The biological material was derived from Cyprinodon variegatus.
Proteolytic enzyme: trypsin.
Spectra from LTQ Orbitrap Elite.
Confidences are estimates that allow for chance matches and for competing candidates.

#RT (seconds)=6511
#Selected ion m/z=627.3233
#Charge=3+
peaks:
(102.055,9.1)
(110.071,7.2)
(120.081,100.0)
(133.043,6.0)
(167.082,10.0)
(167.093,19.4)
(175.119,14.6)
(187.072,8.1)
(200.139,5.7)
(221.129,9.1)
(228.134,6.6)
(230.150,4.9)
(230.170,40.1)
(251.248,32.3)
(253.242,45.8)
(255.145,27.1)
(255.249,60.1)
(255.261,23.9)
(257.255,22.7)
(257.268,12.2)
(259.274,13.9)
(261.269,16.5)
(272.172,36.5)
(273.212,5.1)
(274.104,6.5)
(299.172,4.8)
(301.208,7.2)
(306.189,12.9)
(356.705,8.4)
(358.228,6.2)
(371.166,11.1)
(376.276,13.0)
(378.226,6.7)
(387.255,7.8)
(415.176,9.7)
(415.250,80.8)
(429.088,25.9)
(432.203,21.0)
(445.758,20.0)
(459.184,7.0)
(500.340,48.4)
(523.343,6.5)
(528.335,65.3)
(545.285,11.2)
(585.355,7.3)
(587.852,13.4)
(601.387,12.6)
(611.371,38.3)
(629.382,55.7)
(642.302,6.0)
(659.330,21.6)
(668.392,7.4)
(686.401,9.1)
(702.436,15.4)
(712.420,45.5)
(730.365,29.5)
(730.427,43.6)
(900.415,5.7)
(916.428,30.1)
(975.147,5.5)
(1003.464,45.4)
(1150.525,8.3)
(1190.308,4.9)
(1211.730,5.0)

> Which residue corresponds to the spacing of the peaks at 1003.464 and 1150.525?
The gap is 147.061, which matches phenylalanine (F), residue mass 147.068.

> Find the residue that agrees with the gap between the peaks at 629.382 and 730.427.
The match is threonine (T): gap 101.045, residue mass 101.048.

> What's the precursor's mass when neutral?
1878.948 Da. Working: subtract the proton mass 1.00728 from the m/z, then multiply by 3.

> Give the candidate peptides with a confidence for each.
- [TMT6plex]-AGGITTFSGEANLC[Carbamidomethyl]PR (0.99)

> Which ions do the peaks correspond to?
y1 +R at 175.12; y2 +P at 272.17; y3 +C[Carbamidomethyl] at 432.20; y4 +L at 545.29; y5 +N at 659.33; y6 +A at 730.37; y8 +GE at 916.43; y9 +S at 1003.46; y10 +F at 1150.53; b1 +[TMT6plex]-A at 301.21; b2 +G at 358.23; b3 +G at 415.25; b4 +I at 528.34; b5 +T at 629.38; b6 +T at 730.43; y2-17 at 255.15; y3-17 at 415.18; y5-17 at 642.30; b5-18 at 611.37; b6-18 at 712.42; a1 at 273.21; a3 at 387.26; a4 at 500.34; a5 at 601.39; a6 at 702.44; internal GE at 187.07; internal NL-28 at 200.14; internal NL at 228.13; internal SGE at 274.10; internal ANL at 299.17; imm(E) at 102.06; imm(F) at 120.08; imm(C(cam)) at 133.04; cleaved tag at 230.17

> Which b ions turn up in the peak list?
b1, b2, b3, b4, b5 and b6.

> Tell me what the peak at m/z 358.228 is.
It is b2 at m/z 358.228: the first 2 residues (AG), charge 1+.